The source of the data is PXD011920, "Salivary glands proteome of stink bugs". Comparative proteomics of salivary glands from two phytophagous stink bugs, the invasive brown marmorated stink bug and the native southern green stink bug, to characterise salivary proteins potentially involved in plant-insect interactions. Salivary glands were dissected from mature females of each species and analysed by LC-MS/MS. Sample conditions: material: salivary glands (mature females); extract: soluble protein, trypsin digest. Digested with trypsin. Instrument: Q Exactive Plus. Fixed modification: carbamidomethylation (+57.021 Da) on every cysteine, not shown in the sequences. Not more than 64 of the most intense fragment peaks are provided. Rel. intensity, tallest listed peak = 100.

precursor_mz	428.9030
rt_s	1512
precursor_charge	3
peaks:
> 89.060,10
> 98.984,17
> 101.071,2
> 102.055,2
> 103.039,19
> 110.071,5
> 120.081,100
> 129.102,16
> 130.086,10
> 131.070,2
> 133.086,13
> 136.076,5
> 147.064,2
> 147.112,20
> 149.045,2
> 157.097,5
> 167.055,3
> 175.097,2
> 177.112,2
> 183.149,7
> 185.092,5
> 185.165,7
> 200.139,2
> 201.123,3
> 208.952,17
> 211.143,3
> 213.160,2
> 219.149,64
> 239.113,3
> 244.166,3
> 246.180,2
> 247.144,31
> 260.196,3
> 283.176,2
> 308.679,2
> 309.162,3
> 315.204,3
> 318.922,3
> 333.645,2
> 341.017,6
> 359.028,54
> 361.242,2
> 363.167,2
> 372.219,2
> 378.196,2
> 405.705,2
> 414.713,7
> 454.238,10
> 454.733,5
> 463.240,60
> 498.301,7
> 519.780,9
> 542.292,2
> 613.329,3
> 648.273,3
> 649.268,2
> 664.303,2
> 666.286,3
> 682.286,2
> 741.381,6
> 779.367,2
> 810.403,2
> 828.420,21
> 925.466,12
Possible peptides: {"FVLPSQDHTIK": "near certain, 99%"}
Chemical formula: C59H93N15O17 | Monoisotopic mass: 1283.6874 Da | Order not fixed by the main ion series: F1-V2
Ions assigned:
- y1+ +K, 147.112
- y2+ +I, 260.196
- y3+ +T, 361.242
- y4+ +H, 498.301
- y5+ +D, 613.329
- y6+ +Q, 741.381
- y7+ +S, 828.420
- y7++, 414.713
- y8+ +P, 925.466
- y8++, 463.240
- y8+++, 309.162
- y9++ +L, 519.780
- b2+ +FV, 247.144
- y1-H2O+, 129.102
- y1-NH3+, 130.086
- y7-H2O+, 810.403
- y7-H2O++, 405.705
- y8-H2O++, 454.238
- a2+, 219.149
- int PS-CO, 157.097
- int LP-CO, 183.149
- int PS, 185.092
- int VL-CO, 185.165
- int LP, 211.143
- int VL, 213.160
- int HT, 239.113
- int PSQDHT, 666.286
- imm Q, 101.071
- imm H, 110.071
- imm F, 120.081